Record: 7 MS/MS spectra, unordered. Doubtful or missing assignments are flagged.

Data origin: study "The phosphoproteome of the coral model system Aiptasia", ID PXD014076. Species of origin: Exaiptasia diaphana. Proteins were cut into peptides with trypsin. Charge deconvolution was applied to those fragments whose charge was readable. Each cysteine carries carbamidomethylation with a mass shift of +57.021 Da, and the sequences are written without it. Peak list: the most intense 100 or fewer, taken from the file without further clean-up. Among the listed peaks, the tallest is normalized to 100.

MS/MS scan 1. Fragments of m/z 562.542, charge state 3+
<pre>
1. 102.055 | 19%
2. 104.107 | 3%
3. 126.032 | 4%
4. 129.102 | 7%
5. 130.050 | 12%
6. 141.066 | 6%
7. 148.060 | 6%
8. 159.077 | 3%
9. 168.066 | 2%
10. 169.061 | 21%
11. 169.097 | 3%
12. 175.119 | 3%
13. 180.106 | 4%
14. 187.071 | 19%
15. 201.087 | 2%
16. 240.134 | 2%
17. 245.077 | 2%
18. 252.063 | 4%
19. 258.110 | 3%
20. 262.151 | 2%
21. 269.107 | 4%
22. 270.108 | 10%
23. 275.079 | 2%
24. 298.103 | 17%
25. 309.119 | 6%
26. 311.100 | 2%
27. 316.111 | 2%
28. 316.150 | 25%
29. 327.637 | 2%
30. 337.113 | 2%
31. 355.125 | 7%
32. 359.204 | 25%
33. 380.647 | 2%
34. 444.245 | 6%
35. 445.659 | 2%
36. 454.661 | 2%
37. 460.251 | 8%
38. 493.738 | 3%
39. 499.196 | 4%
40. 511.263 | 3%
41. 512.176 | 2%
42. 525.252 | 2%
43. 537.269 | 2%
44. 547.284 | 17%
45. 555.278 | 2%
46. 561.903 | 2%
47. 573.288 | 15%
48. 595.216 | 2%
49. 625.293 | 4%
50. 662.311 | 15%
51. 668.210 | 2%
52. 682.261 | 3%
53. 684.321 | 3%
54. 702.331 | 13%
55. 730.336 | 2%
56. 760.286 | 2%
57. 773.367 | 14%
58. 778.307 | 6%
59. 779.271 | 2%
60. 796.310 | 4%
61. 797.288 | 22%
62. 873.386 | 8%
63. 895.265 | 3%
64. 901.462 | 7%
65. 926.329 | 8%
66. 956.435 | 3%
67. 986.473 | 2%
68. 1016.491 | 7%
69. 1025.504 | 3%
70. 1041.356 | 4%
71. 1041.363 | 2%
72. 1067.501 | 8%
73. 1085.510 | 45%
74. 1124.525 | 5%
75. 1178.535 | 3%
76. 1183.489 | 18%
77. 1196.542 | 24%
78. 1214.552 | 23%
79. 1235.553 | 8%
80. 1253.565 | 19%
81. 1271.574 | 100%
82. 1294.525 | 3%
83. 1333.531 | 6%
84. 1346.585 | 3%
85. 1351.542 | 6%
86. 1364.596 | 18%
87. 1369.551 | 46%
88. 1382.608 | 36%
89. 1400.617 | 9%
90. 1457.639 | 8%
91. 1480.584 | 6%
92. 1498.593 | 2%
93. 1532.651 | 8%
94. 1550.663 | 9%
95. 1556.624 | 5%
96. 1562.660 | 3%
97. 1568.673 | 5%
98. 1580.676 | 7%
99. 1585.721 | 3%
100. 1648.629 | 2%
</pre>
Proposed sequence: MHTEGS(+79.97)GDEDSTPSR
Conf.: probable
Cleavages seen: 9 of 14
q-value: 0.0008
Matched peaks:
imm(E) 102.055
y1 175.119
y3(2+) 180.106
y2 262.151
b2 269.107
y3 359.204
y4 460.251
b4 499.196
y5 547.284
y6 662.311
b7-H3PO4 682.261
b8-H3PO4 797.288
b8 895.265
b9-H3PO4 926.329
b10-H3PO4 1041.356

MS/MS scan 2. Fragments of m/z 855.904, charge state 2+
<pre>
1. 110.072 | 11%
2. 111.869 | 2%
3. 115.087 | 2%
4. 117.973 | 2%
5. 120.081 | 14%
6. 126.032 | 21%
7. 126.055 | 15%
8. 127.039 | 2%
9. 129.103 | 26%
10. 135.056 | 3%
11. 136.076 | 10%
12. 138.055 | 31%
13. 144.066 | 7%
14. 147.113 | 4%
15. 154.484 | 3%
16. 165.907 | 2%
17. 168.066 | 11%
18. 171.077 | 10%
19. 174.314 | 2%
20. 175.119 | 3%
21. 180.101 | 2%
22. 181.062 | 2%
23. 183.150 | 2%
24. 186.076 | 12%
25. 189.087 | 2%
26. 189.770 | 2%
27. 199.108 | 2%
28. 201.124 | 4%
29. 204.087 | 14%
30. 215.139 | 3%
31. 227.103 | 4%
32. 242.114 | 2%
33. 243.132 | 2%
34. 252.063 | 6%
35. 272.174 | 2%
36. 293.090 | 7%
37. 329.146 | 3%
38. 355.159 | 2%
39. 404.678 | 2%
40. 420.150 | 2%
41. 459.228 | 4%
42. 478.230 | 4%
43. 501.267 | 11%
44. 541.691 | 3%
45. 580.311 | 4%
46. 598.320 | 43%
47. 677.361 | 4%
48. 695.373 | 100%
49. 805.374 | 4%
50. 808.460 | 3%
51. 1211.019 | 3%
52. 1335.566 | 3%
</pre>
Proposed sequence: TSAS(+79.97)FSIELPPPGEAK
Conf.: outside chance
Alternatives: TSASFS(+79.97)IELPPPGEAK - outside chance; T(+79.97)SASFSIELPPPGEAK - outside chance; TS(+79.97)ASFSIELPPPGEAK - outside chance
Matched peaks for the first candidate:
imm(F) 120.081
y1-H2O 129.103
y1 147.113
b2-H2O 171.077
b2 189.087
y2-NH3 201.124
internal IE-CO 215.139
b3-H2O 242.114
internal IE 243.132
b4-H3PO4 329.146
internal PGEA 355.159
internal PPPGE 478.230
y5 501.267
y6-H2O 580.311
y6 598.320
y7-H2O 677.361
y7 695.373
y15(2+) 805.374
y8 808.460

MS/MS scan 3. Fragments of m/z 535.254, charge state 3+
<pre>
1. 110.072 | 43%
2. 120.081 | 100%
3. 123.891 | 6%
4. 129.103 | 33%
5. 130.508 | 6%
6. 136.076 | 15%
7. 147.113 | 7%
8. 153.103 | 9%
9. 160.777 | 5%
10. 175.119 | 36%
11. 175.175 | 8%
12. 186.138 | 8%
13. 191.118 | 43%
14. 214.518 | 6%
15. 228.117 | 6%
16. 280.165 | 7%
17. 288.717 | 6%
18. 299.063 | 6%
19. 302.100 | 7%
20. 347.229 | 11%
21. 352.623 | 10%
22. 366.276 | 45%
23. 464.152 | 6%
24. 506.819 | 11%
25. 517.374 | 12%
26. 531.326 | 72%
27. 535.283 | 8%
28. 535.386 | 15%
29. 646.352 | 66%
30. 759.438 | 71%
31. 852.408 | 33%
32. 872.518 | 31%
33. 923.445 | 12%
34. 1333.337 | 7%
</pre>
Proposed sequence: T(+79.97)PSDNHLLDTGVVR
Conf.: uncertain
Alternatives: TPS(+79.97)DNHLLDTGVVR - outside chance
Matched peaks for the first candidate:
imm(H) 110.072
y1 175.119
y5 531.326
y6 646.352
y7 759.438
y8 872.518

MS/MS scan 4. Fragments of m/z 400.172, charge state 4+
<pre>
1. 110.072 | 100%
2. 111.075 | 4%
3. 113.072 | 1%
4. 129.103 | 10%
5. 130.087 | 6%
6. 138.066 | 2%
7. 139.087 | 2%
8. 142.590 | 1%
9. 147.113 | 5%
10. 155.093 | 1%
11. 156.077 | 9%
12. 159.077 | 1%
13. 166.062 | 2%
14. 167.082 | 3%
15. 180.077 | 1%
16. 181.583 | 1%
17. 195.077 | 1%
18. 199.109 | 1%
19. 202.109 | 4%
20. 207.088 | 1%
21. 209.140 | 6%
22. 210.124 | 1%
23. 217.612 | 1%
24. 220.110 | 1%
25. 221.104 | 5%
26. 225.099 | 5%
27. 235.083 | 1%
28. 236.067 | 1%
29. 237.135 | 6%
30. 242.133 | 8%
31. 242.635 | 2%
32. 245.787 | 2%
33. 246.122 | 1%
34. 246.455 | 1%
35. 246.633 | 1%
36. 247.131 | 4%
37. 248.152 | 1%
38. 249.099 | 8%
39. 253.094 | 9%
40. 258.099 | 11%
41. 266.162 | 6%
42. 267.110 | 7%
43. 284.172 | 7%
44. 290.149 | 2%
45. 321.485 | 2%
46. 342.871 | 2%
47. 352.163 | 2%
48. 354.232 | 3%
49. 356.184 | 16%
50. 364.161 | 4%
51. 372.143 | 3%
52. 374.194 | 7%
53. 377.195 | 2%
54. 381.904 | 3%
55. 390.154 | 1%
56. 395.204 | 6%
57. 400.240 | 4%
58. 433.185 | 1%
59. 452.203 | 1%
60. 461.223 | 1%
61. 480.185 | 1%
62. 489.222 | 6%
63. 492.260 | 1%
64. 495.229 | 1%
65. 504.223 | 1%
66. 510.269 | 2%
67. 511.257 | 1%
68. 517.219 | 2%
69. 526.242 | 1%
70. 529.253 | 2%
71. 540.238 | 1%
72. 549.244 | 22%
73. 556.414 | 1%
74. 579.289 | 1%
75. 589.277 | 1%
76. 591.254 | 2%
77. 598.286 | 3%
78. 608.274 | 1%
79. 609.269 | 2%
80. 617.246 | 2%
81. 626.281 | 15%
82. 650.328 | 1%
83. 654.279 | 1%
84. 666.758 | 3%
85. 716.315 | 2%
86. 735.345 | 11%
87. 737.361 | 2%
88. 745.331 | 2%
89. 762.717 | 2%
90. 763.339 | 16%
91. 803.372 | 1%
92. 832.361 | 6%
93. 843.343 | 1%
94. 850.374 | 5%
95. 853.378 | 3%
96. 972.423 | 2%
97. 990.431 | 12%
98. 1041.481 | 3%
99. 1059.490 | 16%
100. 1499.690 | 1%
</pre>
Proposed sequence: HHVHDHSAS(+79.97)PEHK
Conf.: secure
Cleavages seen: 9 of 12
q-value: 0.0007
Matched peaks:
imm(H) 110.072
imm(H) isotope 111.075
y1-H2O 129.103
y1-NH3 130.087
b2(2+) 138.066
y2(2+) 142.590
y1 147.113
internal SA 159.077
internal HS-H2O 207.088
internal HV-CO 209.140
internal HS 225.099
internal HV 237.135
y4-H2O(2+) 246.633
a2 247.131
internal EH-H2O 249.099
internal HD 253.094
y2-H2O 266.162
internal EH 267.110
y2 284.172
y5-H3PO4(2+) 290.149
internal VHD 352.163
b3-H2O 356.184
internal PEH 364.161
b3 374.194
internal HDH 390.154
y3-H2O 395.204
b8-H2O(2+) 452.203
internal HVHD 489.222
y4-H2O 492.260
y9-H3PO4(2+) 495.229
y4 510.269
b4 511.257
y5-H3PO4 579.289
a5 598.286
b5-H2O 608.274
b5 626.281
y6-H3PO4 650.328
a6 735.345
y7-H3PO4 737.361
b6-H2O 745.331
b6 763.339
b7-H2O 832.361
b7 850.374
b9-H3PO4 990.431

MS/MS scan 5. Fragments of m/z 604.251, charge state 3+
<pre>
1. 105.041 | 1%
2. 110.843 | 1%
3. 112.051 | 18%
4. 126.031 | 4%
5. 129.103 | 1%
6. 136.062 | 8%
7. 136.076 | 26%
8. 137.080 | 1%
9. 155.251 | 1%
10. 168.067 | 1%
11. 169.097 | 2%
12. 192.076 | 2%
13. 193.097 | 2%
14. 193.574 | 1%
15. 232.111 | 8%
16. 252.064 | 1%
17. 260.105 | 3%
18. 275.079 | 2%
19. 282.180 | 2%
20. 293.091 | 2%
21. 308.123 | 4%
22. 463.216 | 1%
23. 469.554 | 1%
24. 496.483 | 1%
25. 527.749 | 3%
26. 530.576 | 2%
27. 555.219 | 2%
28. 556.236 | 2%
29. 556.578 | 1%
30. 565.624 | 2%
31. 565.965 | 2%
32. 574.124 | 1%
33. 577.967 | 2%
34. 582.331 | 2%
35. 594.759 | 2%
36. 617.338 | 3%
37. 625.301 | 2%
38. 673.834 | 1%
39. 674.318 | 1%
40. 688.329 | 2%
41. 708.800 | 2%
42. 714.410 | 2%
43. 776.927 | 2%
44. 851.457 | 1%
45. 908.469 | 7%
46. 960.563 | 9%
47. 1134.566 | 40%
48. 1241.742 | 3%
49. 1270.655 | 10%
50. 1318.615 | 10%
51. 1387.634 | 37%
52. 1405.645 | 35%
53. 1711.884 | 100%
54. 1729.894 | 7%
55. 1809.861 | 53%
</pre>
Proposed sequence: SGYSS(+79.97)DPEGPHGGTLNR
Conf.: probable
Cleavages seen: 8 of 16
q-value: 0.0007
Matched peaks:
imm(Y) 136.076
imm(Y) isotope 137.080
b3 308.123
y15(3+) 556.236
y6 617.338
y12(2+) 625.301
y13(2+) 708.800
y8 851.457
y9 908.469
y11 1134.566
y13-H3PO4 1318.615
y14-H3PO4 1405.645

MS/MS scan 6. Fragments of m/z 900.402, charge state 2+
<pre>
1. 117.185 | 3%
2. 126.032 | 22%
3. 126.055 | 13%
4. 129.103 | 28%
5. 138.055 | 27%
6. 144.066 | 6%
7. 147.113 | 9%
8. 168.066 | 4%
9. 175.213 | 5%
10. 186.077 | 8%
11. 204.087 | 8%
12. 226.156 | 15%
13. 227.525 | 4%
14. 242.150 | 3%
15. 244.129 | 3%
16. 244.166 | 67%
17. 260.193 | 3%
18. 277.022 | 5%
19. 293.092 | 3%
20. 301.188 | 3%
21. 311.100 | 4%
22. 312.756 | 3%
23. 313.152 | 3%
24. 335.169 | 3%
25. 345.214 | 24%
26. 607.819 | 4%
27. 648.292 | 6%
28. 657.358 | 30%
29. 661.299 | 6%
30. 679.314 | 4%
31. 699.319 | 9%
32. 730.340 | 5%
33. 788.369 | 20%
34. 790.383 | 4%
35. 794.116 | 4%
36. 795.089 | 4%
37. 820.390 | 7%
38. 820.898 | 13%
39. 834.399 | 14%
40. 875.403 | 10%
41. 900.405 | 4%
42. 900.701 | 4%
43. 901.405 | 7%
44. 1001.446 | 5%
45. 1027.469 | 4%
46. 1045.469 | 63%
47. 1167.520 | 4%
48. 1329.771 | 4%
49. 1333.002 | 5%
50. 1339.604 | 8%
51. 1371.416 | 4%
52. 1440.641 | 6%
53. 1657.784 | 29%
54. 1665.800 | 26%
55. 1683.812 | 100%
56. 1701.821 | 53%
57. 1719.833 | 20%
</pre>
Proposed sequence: RYETTHSTS(+79.97)PSQTPK
Conf.: favoured
Alternatives: RYETTHST(+79.97)SPSQTPK - outside chance
Matched peaks for the first candidate:
y1-H2O 129.103
y1 147.113
y2-H2O 226.156
y2 244.166
internal PSQ 313.152
y3 345.214
y6 657.358
b12-H3PO4(2+) 679.314
b6 788.369
b7 875.403
prec(2+) 900.405
b9-H3PO4 1045.469

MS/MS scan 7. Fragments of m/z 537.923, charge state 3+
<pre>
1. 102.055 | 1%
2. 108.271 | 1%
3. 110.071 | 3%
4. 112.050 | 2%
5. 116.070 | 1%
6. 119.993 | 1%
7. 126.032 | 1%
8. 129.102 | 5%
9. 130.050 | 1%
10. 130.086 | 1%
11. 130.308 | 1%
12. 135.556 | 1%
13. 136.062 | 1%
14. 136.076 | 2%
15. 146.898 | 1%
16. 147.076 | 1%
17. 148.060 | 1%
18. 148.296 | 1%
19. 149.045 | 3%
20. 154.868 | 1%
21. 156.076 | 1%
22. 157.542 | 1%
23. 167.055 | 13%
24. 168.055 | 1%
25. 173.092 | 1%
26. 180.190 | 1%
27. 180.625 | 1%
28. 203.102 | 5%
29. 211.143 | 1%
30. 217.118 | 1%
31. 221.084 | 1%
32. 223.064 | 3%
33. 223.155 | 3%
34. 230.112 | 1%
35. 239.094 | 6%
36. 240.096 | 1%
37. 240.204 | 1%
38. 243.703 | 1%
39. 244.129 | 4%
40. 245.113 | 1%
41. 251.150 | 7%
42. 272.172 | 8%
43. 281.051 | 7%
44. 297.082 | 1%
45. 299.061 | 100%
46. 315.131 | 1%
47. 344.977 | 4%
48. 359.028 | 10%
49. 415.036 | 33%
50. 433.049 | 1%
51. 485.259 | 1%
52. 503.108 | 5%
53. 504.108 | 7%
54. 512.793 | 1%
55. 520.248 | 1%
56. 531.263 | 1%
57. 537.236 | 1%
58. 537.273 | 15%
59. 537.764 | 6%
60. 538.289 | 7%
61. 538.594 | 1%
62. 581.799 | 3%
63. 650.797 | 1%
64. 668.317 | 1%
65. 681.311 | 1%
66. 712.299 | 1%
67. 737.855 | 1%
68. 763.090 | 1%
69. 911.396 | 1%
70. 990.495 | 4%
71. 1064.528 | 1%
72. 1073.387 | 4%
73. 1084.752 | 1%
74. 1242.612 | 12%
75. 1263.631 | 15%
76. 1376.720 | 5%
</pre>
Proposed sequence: HLTGGHGYRPPS(+79.97)PR
Conf.: probable
Cleavages seen: 3 of 13
Matched peaks:
imm(H) 110.071
imm(Y) 136.076
a2 223.155
b2 251.150
y2 272.172
y11-H3PO4(2+) 581.799
y12(2+) 681.311
y13(2+) 737.855
b12-H3PO4 1242.612
y12-H3PO4 1263.631
y13-H3PO4 1376.720